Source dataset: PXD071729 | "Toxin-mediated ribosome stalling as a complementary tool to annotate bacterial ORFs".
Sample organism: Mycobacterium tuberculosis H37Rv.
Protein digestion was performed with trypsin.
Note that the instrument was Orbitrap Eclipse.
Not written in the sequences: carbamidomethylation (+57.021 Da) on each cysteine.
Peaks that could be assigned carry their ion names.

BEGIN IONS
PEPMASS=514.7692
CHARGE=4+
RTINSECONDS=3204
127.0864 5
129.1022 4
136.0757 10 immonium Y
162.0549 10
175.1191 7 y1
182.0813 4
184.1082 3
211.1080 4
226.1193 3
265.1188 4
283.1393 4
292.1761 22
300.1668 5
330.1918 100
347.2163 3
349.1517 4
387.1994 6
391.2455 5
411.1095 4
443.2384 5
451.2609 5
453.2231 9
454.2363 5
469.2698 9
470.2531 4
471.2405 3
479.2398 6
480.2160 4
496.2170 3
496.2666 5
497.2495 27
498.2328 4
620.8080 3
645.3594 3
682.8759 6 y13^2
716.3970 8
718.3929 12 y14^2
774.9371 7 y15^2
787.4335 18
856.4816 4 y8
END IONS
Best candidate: ASDAYLASGAHRPTPTITAR (prob. 0.90)
Mass error: -1.0 ppm
Share of listed intensity explained: 13%
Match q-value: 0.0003
Precursor neutral mass: 2055.048 Da
Order not fixed by the main ion series: A1-Y5, S8-R12, P13-A19